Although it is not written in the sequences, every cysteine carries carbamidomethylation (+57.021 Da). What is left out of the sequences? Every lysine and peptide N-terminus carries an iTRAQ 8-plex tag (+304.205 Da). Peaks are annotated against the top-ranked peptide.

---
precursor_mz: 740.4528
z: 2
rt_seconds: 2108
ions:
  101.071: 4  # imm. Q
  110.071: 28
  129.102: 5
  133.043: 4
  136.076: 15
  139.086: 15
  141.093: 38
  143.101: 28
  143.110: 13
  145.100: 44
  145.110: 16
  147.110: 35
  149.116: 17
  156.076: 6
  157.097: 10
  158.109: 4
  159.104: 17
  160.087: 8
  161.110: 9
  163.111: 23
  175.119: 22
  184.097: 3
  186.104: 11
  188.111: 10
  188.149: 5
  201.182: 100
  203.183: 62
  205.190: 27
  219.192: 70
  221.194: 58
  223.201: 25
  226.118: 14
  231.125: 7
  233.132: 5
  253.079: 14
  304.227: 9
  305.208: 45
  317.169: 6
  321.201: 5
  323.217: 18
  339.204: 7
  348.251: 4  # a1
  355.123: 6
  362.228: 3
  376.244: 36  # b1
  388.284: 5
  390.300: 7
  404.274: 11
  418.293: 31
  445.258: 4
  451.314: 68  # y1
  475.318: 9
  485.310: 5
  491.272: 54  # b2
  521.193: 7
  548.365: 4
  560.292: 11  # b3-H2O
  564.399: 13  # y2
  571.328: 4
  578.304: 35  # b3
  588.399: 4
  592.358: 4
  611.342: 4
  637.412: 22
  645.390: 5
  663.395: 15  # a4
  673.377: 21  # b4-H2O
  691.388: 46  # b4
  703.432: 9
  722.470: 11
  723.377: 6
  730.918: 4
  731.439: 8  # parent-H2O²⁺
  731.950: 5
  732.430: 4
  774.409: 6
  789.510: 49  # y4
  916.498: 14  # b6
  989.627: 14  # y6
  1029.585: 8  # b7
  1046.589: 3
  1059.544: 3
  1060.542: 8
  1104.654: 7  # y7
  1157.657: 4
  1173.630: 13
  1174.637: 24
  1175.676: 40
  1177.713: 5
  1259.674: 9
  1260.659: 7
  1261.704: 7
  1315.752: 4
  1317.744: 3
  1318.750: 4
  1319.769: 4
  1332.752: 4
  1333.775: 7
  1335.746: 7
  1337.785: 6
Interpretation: ADSLPQLK
Est. probability: 98%
Also possible: n/a
Modified residues: only the fixed ones | Formula: C52[13C]14H114N16[15N]2O19 | Error: -0.5 ppm | Protein: Fibronectin type-III domain-containing protein (C7M84_005575, A0A3R7SUM1) | Protein positions: 149-156 | Residues the ladder does not order: P5-Q6

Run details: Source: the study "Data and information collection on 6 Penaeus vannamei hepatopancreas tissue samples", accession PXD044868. This sample is of Penaeus vannamei origin. Sample conditions: material: hepatopancreas; treatment: white spot syndrome virus infection; time: 12 h post infection. The enzyme used for digestion was trypsin. Instrument | Q Exactive HF.